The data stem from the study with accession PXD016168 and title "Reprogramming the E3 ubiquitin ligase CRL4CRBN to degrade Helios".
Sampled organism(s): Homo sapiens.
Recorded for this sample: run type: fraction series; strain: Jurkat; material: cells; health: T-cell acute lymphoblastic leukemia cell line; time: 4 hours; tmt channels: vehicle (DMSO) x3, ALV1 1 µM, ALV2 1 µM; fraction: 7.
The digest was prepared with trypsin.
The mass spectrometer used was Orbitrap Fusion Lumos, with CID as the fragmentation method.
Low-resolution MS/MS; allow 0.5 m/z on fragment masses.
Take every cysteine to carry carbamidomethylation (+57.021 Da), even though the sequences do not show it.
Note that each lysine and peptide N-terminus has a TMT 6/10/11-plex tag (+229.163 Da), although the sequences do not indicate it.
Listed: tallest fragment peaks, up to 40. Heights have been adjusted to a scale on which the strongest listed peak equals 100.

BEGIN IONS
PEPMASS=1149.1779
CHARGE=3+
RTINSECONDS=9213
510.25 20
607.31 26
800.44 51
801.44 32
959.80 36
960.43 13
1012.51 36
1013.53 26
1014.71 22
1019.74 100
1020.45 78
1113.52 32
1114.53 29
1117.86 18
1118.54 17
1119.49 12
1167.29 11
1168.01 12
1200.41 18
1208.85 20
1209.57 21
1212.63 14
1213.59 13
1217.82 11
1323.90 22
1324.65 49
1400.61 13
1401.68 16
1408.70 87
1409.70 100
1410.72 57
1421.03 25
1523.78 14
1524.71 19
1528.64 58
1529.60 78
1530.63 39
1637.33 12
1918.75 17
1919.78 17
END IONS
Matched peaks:
800.44 → y6+
1012.51 → y8+ +PD
1113.52 → y9+ +T
1212.63 → y10+ +V
1408.70 → y12+ +PV
1523.78 → y13+ +D
959.80 → y16++ +PCH
607.31 → b3+ +DFD
1200.41 → b7+
1400.61 → b9+ +SL
1528.64 → b10+ +Q
1019.74 → b14++
1117.86 → b16++ +PV
1167.29 → b17++ +V
1217.82 → b18++ +T
1323.90 → b20++ +PD
1208.85 → b18-H2O++ or b18-NH3++
801.44 → y6+ iso1
1013.53 → y8+ iso1
Candidate: DFDCCCLSLQPCHDPVVTPDGYLYER
Certainty: 90%
Modifications: only the fixed ones | Monoisotopic mass: 3444.5086 Da | Source protein: Nitric oxide synthase-interacting protein (NOSIP, Q9Y314) | Position in protein: 42-67 | Protein's organism: Homo sapiens